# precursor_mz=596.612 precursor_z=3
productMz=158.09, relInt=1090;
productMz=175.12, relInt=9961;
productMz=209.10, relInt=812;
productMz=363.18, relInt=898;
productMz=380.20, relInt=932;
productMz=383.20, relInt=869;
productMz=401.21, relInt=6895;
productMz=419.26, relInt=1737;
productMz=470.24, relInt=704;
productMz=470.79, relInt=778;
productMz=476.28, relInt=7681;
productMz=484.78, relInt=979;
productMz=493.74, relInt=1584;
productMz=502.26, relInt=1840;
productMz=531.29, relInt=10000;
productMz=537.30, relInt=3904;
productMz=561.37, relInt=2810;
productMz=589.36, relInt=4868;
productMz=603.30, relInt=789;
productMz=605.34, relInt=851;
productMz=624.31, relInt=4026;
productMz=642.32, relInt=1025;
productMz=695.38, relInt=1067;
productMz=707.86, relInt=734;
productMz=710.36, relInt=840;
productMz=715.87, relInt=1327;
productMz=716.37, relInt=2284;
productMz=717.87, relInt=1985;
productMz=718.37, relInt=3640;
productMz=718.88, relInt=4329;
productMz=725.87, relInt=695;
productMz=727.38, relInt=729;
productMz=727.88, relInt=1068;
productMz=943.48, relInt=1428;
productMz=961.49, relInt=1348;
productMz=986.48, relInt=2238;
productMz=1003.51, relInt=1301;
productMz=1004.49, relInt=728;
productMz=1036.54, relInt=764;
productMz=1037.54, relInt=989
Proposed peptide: [TMTpro]-NGLPGS[Phospho]RPGS[Phospho]PER
Certainty: confident
Not ruled out: none
Modifications: a TMTpro tag on the N-terminus, phosphorylation on S6 and phosphorylation on S10
Elemental formula: C62[13C]7H117N21[15N]2O28P2
Bonds covered: 5 of 12
Protein's organism: Mus musculus
Fragment assignments: 175.12 -> y1 | 401.21 -> y3 | 419.26 -> b1 | 476.28 -> b2 | 589.36 -> b3 | 158.09 -> y1-NH3 | 383.20 -> y3-H2O | 470.24 -> y4-H3PO4 | 624.31 -> y6-H3PO4 | 484.78 -> b7-H3PO4²⁺ | 561.37 -> a3

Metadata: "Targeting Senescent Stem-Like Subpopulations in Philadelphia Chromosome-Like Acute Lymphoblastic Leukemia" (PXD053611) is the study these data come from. Sample: Mus musculus. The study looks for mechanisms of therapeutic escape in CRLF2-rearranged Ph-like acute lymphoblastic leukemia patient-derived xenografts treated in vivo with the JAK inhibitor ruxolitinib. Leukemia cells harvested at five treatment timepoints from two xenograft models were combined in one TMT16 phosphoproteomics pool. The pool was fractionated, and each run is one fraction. The sample: run type: fraction series; material: leukemia cells from xenograft; health: CRLF2-rearranged Ph-like B-cell acute lymphoblastic leukemia; treatment: ruxolitinib in vivo; extract: TiO2 phosphopeptide enrichment; mixed channels: ruxolitinib 0, 3, 7, 28, 56 days in two xenograft models; fraction: 4. Proteolytic enzyme: trypsin. Fragmentation was carried out by HCD, with Q Exactive HF as the instrument.